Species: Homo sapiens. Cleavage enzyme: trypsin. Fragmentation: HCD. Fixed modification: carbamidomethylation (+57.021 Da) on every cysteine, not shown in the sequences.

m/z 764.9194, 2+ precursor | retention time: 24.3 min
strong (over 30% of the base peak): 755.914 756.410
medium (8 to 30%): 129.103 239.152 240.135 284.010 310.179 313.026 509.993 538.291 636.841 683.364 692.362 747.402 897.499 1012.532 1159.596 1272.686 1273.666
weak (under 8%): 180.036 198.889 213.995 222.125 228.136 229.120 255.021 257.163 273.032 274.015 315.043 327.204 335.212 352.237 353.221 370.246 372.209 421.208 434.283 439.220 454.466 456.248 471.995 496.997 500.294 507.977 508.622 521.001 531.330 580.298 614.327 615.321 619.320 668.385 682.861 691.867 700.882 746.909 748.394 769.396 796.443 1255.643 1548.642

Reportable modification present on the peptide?
Nope.

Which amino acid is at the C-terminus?
Lysine, symbol K.

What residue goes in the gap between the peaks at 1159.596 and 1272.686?
They sit 113.090 apart, and that matches leucine or isoleucine (L/I) (residue mass 113.084).

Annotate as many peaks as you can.
y4 531.330 | y5 668.385 | y6 796.443 | y7 897.499 | y8 1012.532 | y9 1159.596 | y9^2 580.298 | y10 1272.686 | y10^2 636.841 | y11^2 700.882 | b2 257.163 | b3 370.246 | b11^2 691.867 | y1-18 129.103 | y10-17 1255.643 | y11-17^2 692.362 | b2-18 239.152 | b2-17 240.135 | b3-18 352.237 | b3-17 353.221 | b4-17 500.294 | b5-18 614.327 | b5-17 615.321 | b11-18^2 682.861 | b11-17^2 683.364 | precursor-18^2 755.914 | precursor-17^2 756.410 | int(VE) 229.120

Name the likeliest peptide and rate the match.
QKLFDTQHRVEK, probability 99%

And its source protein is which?
tRNA wybutosine-synthesizing protein 2 homolog (TRMT12, Q53H54), residues 40 to 51.

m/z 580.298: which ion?
It is y9^2 at m/z 580.298: the last 9 residues (FDTQHRVEK), charge 2+.